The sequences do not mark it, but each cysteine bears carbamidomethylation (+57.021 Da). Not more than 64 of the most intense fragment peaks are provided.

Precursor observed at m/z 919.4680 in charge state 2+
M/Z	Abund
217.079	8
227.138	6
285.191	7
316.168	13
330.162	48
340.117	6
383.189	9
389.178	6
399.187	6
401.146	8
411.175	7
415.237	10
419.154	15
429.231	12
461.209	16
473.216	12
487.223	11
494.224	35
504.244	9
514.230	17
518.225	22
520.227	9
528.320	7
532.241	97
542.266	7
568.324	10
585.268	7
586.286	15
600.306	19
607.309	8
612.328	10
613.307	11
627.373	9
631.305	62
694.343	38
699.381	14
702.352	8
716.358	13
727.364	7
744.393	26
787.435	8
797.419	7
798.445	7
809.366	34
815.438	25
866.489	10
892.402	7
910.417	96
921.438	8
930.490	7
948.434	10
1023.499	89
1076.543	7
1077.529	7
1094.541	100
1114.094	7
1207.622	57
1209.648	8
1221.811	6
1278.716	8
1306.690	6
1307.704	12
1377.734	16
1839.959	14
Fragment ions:
y4 494.224
y5 +L 607.309
y6 +S 694.343
y7 +D 809.366
y8 +T 910.417
y9 +L 1023.499
y10 +A 1094.541
y11 +L 1207.622
y12 +V 1306.690
y13 +A 1377.734
b2 +SE 217.079
b3 +I 330.162
b4 +M 461.209
b5 +A 532.241
b6 +V 631.305
b7 +L 744.393
b8 +A 815.438
y8-H2O 892.402
y10-H2O 1076.543
y10-NH3 1077.529
b5-H2O 514.230
b6-H2O 613.307
b8-H2O 797.419
a5 504.244
a8 787.435
IMA internal 316.168
IMAV internal 415.237
Best match: SEIMAVLALTDSLTDMK
Confidence in the match: 99%
Calculated mass: 1836.9213 Da; Precursor error: +0.1 ppm; Matched intensity: 71%; Organism: Mus musculus; Specificity: one end was not made by the enzyme; Stretches of unproven order: S1-E2, T14-K17

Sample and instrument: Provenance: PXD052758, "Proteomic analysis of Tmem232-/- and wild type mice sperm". Sample origin: Mus musculus. Sample conditions: material: sperm from caudal epididymis; time: 8 weeks old; multiplexed genotypes: Tmem232 knockout and wild type. Digested with trypsin. Instrument of acquisition: timsTOF Pro. Fragments with a clear isotope pattern were recalculated as singly charged ions.